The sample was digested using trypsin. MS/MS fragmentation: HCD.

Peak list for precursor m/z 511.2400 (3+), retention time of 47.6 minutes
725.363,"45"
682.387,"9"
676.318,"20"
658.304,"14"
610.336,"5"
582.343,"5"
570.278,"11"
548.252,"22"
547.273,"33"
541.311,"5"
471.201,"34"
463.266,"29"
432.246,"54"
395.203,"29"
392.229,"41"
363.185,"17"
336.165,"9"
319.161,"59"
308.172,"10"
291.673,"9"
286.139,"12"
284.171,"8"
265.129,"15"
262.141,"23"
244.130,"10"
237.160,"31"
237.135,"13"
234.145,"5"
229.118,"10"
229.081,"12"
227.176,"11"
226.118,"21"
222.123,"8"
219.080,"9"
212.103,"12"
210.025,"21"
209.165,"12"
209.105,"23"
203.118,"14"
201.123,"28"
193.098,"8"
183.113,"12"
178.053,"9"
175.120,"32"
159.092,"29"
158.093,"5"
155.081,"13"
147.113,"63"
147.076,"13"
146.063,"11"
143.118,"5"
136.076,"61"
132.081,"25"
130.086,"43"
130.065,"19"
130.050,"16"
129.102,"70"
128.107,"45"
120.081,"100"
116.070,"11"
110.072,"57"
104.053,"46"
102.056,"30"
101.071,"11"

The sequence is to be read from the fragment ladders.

Since the precursor at m/z 511.2400 has charge 3+, its neutral mass is 1530.698 Da.

y ions in order from the C-terminus, measured from water plus a proton (19.018):
y1 147.113: +128.095 = K
y2 262.141: +115.028 = D
y3 319.161: +57.020 = G
y4 432.246: +113.085 = L/I
y5 547.273: +115.027 = D
y6 676.318: +129.045 = E
Beyond the last y ion, up to the whole peptide (MH+): 855.39 = an unassigned stretch

Start at 1.007 (a proton) and follow the b series from the N-terminus:
b 392.229: +391.222 = an unassigned stretch
b 463.266: +71.037 = A
b 610.336: +147.070 = F
b 725.363: +115.027 = D

Across the two ladders, b 725.363 to the complement of y 676.318: 131.03 = M

These singly charged ions give only part of the sequence: (391.222 Da)AFDMEDLGDK. L = Leu or Ile.

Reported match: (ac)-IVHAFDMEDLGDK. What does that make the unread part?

- (ac)-IVH: calculated 391.222, observed 391.222
Calculated mass 1530.702 Da; observed 1530.698 Da.

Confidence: 99%
Peak labels: {"120.081": "immonium F", "129.102": "y1-H2O", "147.113": "y1", "319.161": "y3", "110.072": "immonium H", "432.246": "y4", "104.053": "immonium M", "725.363": "b6", "128.107": "a1", "130.086": "y1-NH3", "392.229": "b3", "471.201": "internal HAFD", "547.273": "y5", "237.160": "b2-H2O", "102.056": "immonium E", "463.266": "b4", "201.123": "internal DL-CO", "209.105": "internal HA", "262.141": "y2", "676.318": "y6", "363.185": "b6^2", "658.304": "y6-H2O", "237.135": "internal VH", "286.139": "internal DLG", "227.176": "a2", "229.118": "internal DL", "308.172": "internal VHA", "244.130": "y2-H2O", "582.343": "a5", "610.336": "b5"}